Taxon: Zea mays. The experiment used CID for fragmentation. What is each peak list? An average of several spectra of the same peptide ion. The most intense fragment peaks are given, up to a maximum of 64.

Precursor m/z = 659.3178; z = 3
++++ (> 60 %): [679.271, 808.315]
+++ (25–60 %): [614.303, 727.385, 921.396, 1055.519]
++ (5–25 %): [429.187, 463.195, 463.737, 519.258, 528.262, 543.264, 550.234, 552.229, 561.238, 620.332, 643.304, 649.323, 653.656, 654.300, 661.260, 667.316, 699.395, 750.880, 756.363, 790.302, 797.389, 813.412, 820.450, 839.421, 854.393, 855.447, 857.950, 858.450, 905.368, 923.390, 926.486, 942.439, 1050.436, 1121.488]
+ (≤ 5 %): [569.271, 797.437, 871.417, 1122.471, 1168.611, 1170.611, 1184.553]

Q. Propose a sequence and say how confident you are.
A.
  GKDLEAIQAEIEESC(cam)QR (very strong)

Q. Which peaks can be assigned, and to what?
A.
429.187  int(DLEA)
463.195  y3
463.737  b9++
519.258  b10-H2O++
528.262  b10++
543.264  b5
550.234  y4
552.229  y9-H2O++
561.238  y9++
614.303  b6
649.323  b12++
661.260  y5-H2O
679.271  y5
699.395  a7
727.385  b7
790.302  y6-H2O
808.315  y6
855.447  b8
921.396  y7
926.486  b9
1050.436  y8
1055.519  b10
1121.488  y9
1168.611  b11

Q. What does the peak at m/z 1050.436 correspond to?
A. At m/z 1050.436: y8, corresponding to the last 8 residues (EIEESCQR), charge 1+.

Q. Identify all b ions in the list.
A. b5, b6, b7, b8, b9, b10, b11 and b12.